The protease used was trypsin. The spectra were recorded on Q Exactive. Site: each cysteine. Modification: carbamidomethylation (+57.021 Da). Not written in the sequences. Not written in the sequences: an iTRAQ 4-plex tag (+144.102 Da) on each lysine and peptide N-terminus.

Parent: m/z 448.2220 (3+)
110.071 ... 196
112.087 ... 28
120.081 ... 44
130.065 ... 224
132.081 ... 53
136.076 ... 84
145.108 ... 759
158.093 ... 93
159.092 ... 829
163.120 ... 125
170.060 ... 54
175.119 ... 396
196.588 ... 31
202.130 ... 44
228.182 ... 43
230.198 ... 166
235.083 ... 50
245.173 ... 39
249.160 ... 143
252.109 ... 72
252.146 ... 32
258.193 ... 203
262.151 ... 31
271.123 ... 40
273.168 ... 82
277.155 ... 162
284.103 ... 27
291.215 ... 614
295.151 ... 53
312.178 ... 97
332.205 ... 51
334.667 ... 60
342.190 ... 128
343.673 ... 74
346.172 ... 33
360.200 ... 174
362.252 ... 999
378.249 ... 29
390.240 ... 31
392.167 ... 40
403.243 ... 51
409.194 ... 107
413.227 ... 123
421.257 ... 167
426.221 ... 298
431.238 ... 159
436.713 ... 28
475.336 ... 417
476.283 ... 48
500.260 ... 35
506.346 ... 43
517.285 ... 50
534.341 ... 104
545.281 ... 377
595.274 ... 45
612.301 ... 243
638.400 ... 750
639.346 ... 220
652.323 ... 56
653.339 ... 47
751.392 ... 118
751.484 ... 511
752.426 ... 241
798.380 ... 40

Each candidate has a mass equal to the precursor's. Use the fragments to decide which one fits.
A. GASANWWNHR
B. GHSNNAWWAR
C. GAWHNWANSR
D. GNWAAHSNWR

Chosen: A (GASANWWNHR).

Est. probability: 0.99
Explained peaks:
110.071 H immonium
112.087 R-NH3 immonium
145.108 whole tag
158.093 y1-NH3
159.092 W immonium
175.119 y1
202.130 b1
245.173 a2
273.168 b2
295.151 y2-NH3
312.178 y2
332.205 a3
342.190 b3-H2O
360.200 b3
403.243 a4
409.194 y3-NH3
413.227 b4-H2O
426.221 y3
431.238 b4
517.285 a5
545.281 b5
595.274 y4-NH3
612.301 y4
798.380 y5